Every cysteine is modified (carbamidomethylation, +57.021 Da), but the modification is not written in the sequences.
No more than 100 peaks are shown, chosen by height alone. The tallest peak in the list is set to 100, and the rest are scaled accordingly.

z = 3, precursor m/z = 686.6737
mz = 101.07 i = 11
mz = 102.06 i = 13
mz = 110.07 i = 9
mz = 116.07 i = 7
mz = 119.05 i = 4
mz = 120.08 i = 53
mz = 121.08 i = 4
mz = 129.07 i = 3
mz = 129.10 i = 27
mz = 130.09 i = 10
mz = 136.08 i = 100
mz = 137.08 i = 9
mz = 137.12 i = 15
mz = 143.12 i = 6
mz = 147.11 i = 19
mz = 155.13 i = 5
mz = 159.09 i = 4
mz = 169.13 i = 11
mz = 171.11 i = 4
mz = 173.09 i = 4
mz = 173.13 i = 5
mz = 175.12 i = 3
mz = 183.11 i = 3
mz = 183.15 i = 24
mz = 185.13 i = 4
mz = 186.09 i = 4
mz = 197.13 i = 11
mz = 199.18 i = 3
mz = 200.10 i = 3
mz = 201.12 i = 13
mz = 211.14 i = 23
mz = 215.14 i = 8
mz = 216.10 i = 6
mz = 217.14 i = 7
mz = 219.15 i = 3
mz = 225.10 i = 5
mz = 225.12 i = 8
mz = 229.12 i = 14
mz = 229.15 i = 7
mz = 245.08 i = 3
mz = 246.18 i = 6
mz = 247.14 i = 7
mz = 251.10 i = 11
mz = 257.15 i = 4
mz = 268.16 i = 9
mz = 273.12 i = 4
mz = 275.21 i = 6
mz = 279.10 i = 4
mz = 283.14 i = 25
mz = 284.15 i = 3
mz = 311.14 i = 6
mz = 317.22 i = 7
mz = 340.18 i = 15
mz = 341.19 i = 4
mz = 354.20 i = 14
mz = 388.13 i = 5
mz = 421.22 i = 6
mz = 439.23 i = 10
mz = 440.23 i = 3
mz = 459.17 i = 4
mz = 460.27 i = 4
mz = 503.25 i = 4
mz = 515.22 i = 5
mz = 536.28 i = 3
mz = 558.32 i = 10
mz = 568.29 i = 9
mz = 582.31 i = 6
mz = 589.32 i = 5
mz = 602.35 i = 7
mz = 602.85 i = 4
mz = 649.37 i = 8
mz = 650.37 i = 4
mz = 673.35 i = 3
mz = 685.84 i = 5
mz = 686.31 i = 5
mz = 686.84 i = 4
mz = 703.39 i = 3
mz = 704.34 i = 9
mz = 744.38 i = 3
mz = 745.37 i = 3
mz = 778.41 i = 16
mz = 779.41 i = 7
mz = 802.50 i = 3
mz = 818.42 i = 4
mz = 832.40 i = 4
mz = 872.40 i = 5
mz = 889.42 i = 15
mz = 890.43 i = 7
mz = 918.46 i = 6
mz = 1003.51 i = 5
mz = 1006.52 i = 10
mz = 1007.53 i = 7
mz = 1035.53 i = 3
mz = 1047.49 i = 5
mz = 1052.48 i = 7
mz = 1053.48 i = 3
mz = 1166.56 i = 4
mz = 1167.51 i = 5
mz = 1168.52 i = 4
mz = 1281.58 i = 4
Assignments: 147.11 (y1+); 246.18 (y2+); 317.22 (y3+); 460.27 (y4+); 589.32 (y5+); 704.34 (y6+); 832.40 (y7+); 889.42 (y8+); 1052.48 (y9+); 1167.51 (y10+); 439.23 (b3+); 536.28 (b4+); 649.37 (b5+); 778.41 (b6+); 1006.52 (b8+); 129.10 (y1-H2O+); 130.09 (y1-NH3+); 229.15 (y2-NH3+); 872.40 (y8-NH3+); 421.22 (b3-H2O+); 340.18 (int(PLE)); 388.13 (int(DEE(me))); 459.17 (int(DEE(me)A)); 503.25 (int(YPLE)); 568.29 (int(PLEID)); 101.07 (immonium Q); 102.06 (immonium E); 120.08 (immonium F); 136.08 (immonium Y); 121.08 (immonium F 13C); 137.08 (immonium Y 13C); 341.19 (int(PLE) 13C); 650.37 (b5+ 13C); 779.41 (b6+ 13C); 890.43 (y8+ 13C); 1007.53 (b8+ 13C); 1053.48 (y9+ 13C); 1168.52 (y10+ 13C)
First choice: KFYPLEIDYGQDEE(me)AVK
How sure: 80%
Also possible: KFYPLEIDYGQDE(me)EAVK (5%)
Same sequence; the site is what is uncertain.
From protein: Poly [ADP-ribose] polymerase 1 (PARP1, P09874); Precursor neutral mass: 2056.999 Da

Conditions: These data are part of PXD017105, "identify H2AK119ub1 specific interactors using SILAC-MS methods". The sample was taken from Homo sapiens. The study seeks nuclear proteins that bind specifically to nucleosomes carrying H2A lysine 119 monoubiquitination. Immobilised unmodified H2A or H2AK119ub1 mononucleosomes were incubated with SILAC light or heavy 293T nuclear extracts, and the pull-downs were combined and analysed in forward and label-swapped reverse experiments, each in duplicate. Sample details: strain: HEK293T; material: nuclear extract pull-down; extract: mononucleosome pull-down, in-gel digest; bait: H2AK119ub1 mononucleosome and unmodified H2A mononucleosome mixed. The proteins were cleaved with trypsin. Precursors were fragmented using HCD; instrument: Q Exactive.